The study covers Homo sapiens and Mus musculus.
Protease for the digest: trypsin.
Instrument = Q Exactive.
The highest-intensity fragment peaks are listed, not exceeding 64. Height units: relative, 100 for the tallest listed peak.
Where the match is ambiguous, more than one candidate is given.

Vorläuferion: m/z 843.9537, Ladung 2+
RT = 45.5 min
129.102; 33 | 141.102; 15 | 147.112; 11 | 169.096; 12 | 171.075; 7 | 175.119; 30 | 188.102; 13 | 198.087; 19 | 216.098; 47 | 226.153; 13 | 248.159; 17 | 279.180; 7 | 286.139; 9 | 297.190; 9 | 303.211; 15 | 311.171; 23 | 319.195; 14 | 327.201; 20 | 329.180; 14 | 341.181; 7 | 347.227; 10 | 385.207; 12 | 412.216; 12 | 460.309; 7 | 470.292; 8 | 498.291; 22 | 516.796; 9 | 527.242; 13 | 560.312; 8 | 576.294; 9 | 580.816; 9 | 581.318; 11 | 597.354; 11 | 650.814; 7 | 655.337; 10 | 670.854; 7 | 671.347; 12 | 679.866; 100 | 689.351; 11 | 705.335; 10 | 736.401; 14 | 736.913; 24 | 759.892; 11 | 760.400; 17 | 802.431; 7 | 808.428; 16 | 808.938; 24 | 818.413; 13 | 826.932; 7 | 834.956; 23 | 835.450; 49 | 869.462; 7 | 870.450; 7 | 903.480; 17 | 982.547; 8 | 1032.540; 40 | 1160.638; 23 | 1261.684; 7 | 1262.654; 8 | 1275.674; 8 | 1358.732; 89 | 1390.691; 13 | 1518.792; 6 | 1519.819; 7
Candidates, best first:
#1 APKDDKTIIEEQATK (confidence 0.99)
Formula: C72H123N19O27
Share of listed intensity explained: 34%
Neutral mass: 1685.893 Da
Fragment assignments: y1-H2O (129.102) | a2 (141.102) | y1 (147.112) | b2 (169.096) | y2 (248.159) | b3-H2O (279.180) | b3 (297.190) | y3 (319.195) | internal PKD (341.181) | b4 (412.216) | b5 (527.242) | y5 (576.294) | y10²⁺ (580.816) | y10²⁺ iso1 (581.318) | b6 (655.337) | y6 (705.335) | y13²⁺ (759.892) | y13²⁺ iso1 (760.400) | y14²⁺ (808.428) | y7 (818.413) | b8 (869.462) | b9 (982.547) | y9 (1032.540) | y10 (1160.638) | y11 (1275.674) | y12 (1390.691) | y13 (1518.792)